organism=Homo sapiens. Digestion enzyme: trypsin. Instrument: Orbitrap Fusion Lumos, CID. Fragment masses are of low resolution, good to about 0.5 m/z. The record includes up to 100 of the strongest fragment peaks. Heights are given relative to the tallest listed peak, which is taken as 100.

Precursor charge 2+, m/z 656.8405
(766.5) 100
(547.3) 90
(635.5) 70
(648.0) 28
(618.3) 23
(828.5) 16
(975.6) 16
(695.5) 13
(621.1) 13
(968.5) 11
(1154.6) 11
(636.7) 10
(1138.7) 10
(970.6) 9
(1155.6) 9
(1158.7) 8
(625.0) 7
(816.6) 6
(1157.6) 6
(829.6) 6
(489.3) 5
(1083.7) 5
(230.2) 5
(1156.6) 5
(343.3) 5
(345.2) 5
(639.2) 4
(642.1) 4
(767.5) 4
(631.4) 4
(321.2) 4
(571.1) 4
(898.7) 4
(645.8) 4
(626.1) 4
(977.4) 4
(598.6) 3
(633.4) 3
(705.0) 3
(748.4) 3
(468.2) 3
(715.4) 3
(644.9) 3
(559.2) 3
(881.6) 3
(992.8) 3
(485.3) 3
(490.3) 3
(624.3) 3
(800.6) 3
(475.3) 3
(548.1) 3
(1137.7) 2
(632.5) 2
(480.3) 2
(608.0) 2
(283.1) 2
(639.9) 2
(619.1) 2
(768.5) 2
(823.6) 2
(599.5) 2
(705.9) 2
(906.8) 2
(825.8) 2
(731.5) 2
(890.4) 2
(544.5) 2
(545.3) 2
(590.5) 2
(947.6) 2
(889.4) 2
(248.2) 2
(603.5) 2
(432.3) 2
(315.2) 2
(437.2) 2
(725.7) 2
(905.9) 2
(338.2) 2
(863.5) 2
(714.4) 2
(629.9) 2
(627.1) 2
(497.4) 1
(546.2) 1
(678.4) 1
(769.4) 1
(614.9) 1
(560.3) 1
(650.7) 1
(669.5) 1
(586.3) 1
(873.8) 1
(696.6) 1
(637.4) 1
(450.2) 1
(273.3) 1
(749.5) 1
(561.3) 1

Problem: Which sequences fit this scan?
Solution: [TMT6plex]-DSDAPLFYR (0.99)

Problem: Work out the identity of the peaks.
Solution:
- 321.2: y2-17
- 345.2: b1
- 485.3: y3
- 547.3: b3
- 618.3: b4
- 648.0: parent-18(2+)
- 695.5: y5
- 696.6: y5+i
- 715.4: b5
- 766.5: y6
- 767.5: y6+i
- 828.5: b6
- 829.6: b6+i
- 881.6: y7
- 968.5: y8
- 975.6: b7
- 1138.7: b8

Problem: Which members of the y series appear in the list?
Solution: y3, y5, y6, y7 and y8.

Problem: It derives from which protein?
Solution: Protein-lysine N-methyltransferase SMYD4 (SMYD4, Q8IYR2), residues 64 to 72.

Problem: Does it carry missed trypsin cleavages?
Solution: Count: 0.

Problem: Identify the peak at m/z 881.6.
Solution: m/z 881.6 represents y7, namely the last 7 residues (DAPLFYR), charge 1+.